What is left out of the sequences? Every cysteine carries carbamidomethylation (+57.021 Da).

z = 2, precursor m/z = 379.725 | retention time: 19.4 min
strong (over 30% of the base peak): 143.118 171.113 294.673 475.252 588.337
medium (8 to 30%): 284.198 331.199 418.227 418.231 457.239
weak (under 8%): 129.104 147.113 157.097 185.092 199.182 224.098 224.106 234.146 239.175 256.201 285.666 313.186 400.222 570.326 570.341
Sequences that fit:
  GLIGSPSK | very strong, 99%
Chemical formula: C33H59N9O11 | Cleavages seen: 6 of 7 | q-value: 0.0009 | Observed mass: 757.435 Da
Peaks accounted for:
147.113	y1
234.146	y2
331.199	y3
418.231	y4
475.252	y5
588.337	y6
294.673	y6^2+
171.113	b2
284.198	b3
129.104	y1-18
313.186	y3-18
400.222	y4-18
457.239	y5-18
570.326	y6-18
285.666	y6-18^2+
143.118	a2
256.201	a3
157.097	SP-28 internal
185.092	SP internal

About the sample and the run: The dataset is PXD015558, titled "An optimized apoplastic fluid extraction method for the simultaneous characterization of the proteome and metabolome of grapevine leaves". Organism of origin: Vitis vinifera. The study optimises a vacuum-infiltration-centrifugation method to extract apoplastic fluid from grapevine leaves for simultaneous proteome and metabolome profiling. Two cultivars, Trincadeira and Regent, were sampled from clonal plants. Proteins were fractionated by 1D gel and digested in-gel. Conditions of this sample: material: leaf apoplastic fluid; extract: apoplastic proteins, methanol/ammonium acetate precipitated, in-gel trypsin digest. Protease: trypsin. What were the spectra measured on? TripleTOF 6600.